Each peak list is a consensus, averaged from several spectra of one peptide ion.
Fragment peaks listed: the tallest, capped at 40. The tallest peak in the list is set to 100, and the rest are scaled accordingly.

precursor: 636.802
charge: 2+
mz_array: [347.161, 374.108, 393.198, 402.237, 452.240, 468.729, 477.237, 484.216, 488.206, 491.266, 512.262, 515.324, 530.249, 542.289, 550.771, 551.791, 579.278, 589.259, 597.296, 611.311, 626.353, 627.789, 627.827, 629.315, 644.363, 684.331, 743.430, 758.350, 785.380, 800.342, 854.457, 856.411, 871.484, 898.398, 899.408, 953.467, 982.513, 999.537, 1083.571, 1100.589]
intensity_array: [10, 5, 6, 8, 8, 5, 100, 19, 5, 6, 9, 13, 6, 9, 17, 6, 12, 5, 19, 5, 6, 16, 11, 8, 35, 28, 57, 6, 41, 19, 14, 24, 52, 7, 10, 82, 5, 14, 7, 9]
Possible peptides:
- N(+0.98)GFPATSIHGDR 99%
Mods: deamidation on N1
Cleavages seen: 9 of 11
Order not fixed by the main ion series: G10-R12
Marked peaks:
* 347.161 = y3
* 484.216 = y4
* 597.296 = y5
* 684.331 = y6
* 785.380 = y7
* 393.198 = y7 2+
* 856.411 = y8
* 953.467 = y9
* 477.237 = y9 2+
* 550.771 = y10 2+
* 579.278 = y11 2+
* 488.206 = b5
* 589.259 = b6
* 468.729 = y9-NH3 2+
* 627.789 = p-H2O 2+

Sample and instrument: Species: Zea mays. These are CID spectra.